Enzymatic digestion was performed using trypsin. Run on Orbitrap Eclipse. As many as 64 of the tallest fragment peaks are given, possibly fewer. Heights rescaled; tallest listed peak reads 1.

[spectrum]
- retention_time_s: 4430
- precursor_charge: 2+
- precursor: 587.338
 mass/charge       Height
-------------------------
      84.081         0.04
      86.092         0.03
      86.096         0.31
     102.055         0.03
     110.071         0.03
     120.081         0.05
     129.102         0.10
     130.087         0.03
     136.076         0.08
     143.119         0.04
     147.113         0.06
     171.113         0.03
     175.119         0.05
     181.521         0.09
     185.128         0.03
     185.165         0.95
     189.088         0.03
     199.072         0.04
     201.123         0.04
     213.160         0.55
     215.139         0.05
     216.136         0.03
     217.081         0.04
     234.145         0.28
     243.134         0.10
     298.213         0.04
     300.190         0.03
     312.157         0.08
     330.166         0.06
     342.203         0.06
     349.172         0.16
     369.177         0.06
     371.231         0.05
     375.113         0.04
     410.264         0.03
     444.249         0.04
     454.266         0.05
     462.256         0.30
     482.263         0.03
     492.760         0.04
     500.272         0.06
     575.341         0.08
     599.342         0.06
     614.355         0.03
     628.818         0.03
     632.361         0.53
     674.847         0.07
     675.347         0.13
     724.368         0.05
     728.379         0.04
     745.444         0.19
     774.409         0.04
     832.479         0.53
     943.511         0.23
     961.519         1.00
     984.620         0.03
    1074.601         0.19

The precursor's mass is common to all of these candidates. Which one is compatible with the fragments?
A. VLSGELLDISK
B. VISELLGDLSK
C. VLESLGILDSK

Option: C; peptide: VLESLGILDSK.

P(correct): 0.99
Matched peaks: imm(K-NH3) (84.081); imm(L/I) (86.096); imm(E) (102.055); y(1)-H2O (129.102); y(1)-NH3 (130.087); internal LG-CO (143.119); y(1) (147.113); internal LG (171.113); a(2) (185.165); internal ES-CO (189.088); internal ES-H2O (199.072); internal SL (201.123); b(2) (213.160); internal LE-CO (215.139); y(2)-H2O (216.136); internal ES (217.081); y(2) (234.145); internal LE (243.134); internal LES-H2O (312.157); internal LES (330.166); b(3) (342.203); y(3) (349.172); internal SLGI (371.231); y(4)-H2O (444.249); y(4) (462.256); y(5) (575.341); b(6) (599.342); y(6)-H2O (614.355); y(6) (632.361); y(7) (745.444); y(8) (832.479); y(9)-H2O (943.511); y(9) (961.519); y(10) (1074.601)